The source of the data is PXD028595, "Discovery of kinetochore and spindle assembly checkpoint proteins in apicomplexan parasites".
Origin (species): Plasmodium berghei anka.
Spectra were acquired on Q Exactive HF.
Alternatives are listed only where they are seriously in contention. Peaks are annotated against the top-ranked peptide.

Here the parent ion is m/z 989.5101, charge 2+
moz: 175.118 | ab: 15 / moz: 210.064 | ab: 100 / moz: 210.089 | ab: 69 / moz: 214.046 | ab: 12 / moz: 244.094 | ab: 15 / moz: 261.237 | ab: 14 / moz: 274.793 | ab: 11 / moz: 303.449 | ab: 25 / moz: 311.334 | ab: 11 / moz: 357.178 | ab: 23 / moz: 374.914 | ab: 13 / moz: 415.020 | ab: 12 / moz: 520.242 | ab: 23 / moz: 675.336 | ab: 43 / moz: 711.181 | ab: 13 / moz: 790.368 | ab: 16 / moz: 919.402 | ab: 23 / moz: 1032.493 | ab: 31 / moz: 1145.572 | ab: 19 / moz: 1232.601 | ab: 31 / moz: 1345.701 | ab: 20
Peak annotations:
mz,ion
175.118,y1
675.336,y6
790.368,y7
919.402,y8
1032.493,y9
1145.572,y10
1232.601,y11
1345.701,y12
520.242,b4
244.094,int. NE
357.178,int. INE
Candidate peptides:
- YINELLSLLEN[+0.9840]GLNSER, 98%
Formula: C86H140N22O31 | Calculated mass: 1977.0055 Da | Precursor mass error: +0.1 ppm | Measured neutral mass: 1977.006 Da